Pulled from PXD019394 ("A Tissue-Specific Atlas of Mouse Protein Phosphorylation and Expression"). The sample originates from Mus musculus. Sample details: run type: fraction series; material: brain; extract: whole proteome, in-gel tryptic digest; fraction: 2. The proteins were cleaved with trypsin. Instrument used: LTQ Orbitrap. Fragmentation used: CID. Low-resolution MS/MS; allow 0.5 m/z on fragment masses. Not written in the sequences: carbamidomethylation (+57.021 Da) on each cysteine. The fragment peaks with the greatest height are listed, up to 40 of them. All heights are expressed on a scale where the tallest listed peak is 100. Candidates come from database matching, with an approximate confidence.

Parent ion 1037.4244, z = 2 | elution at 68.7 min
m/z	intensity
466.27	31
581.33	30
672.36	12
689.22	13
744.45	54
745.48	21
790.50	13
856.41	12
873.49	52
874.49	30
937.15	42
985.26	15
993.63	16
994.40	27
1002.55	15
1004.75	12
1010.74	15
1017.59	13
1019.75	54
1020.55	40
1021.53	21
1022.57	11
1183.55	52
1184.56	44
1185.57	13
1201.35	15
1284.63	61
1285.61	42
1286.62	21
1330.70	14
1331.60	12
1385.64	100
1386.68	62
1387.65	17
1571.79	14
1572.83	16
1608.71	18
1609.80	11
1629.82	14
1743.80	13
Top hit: SNEN[Deamidated]GWTTFYEYDSFGR
Confidence: 85%
Mods: deamidation on N4
Calculated monoisotopic mass: 2072.8388 Da
Error: -2.2 ppm
Bonds covered: 10 of 16
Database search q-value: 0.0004
Protein match: Teneurin-4 (Tenm4, Q3UHK6)
Position in protein: 1688-1704
Precursor neutral mass: 2072.834 Da
What each peak is:
mz,ion
466.27,y4
581.33,y5
672.36,b6-17
689.22,b6
744.45,y6
745.48,y6 isotope
790.50,b7
856.41,y7-17
873.49,y7
874.49,y7 isotope
937.15,y15^2+
1183.55,y9
1184.56,y9 isotope
1284.63,y10
1285.61,y10 isotope
1330.70,b11
1331.60,b11 isotope
1385.64,y11
1386.68,y11 isotope
1571.79,y12
1572.83,y12 isotope
1608.71,b13
1609.80,b13 isotope
1743.80,y14